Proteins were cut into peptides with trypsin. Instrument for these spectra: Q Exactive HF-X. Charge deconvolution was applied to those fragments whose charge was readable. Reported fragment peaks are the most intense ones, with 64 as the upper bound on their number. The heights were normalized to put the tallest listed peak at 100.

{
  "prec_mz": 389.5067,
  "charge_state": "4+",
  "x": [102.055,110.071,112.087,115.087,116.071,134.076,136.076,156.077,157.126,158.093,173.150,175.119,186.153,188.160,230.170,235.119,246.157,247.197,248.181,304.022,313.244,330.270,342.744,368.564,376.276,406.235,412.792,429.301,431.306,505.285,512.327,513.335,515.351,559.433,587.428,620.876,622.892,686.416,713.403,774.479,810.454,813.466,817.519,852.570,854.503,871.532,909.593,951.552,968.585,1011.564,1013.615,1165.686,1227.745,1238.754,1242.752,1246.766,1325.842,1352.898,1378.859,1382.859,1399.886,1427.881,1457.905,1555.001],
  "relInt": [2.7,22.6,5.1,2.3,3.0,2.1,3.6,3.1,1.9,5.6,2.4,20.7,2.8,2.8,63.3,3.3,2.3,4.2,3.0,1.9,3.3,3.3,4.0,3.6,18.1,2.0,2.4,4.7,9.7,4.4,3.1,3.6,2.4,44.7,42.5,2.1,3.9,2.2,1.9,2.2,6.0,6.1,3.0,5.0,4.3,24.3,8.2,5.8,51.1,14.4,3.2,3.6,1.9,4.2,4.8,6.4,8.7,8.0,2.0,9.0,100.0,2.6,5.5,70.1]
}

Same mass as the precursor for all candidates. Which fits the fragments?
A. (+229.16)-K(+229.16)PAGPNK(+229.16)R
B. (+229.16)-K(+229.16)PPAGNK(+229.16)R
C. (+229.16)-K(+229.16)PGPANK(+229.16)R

Choose B, (+229.16)-K(+229.16)PPAGNK(+229.16)R.

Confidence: 99%
Fragment annotation:
ion	m/z
Imm-R-NH3	112.09
y1-NH3	158.09
y1	175.12
cleaved tag	230.17
b2++	342.74
b6++	512.33
y2-NH3	515.35
a1	559.43
b1	587.43
y4-NH3	686.42
y5	774.48
b4	852.57
y6-NH3	854.50
y6	871.53
b5	909.59
y7-NH3	951.55
y7	968.59
prec	1555.00